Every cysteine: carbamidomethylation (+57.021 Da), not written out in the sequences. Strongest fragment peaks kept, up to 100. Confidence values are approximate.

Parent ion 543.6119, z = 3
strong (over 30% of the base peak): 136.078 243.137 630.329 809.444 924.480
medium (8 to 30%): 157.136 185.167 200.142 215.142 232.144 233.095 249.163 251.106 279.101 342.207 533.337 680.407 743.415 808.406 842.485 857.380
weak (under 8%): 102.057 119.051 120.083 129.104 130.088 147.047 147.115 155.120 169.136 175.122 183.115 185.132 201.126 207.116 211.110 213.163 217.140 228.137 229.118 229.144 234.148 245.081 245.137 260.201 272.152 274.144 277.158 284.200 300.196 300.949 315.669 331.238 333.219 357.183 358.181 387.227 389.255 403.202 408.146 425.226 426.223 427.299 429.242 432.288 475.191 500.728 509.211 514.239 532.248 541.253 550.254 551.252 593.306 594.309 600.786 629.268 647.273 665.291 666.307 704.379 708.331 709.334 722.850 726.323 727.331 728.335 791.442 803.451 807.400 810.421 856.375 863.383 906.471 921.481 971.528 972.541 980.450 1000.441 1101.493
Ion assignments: 175.122 -> y1+ +R | 389.255 -> y3+ +LT | 863.383 -> y7+ | 1000.441 -> y8+ +H | 500.728 -> y8++ | 1101.493 -> y9+ +T | 551.252 -> y9++ | 600.786 -> y10++ +V | 666.307 -> y11++ +M | 722.850 -> y12++ +L | 185.132 -> b2+ +AI | 157.136 -> a2+ | 102.057 -> imm. E
Putative peptide: AILMVTHDDEDLTR
Confidence: probable, 90%
Alternatives: none in contention
Mods: none | Formula: C68H113N19O25S | Calculated monoisotopic mass: 1627.7876 Da | Bonds covered: 8 of 13 | Precursor neutral mass: 1627.814 Da | Residues the ladder does not order: A1-I2, D8-D11, L12-T13
Looks chimeric with: YDEFTTALK, charge 2, m/z 544.28; its peaks: 147.115 -> y1+ | 260.201 -> y2+ | 279.101 -> b2+ | 331.238 -> y3+ | 408.146 -> b3+ | 432.288 -> y4+ | 533.337 -> y5+ | 680.407 -> y6+ | 924.480 -> y8+

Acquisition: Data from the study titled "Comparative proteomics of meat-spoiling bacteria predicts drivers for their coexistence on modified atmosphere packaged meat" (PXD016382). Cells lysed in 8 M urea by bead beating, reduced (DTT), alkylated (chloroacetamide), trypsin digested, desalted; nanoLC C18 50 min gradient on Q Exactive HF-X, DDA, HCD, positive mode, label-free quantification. Experimental condition: material: bacterial cells; medium: meat simulation medium; time: exponential growth phase. The digest was prepared with trypsin. Instrument used: Q Exactive HF-X. Fragmentation used: HCD.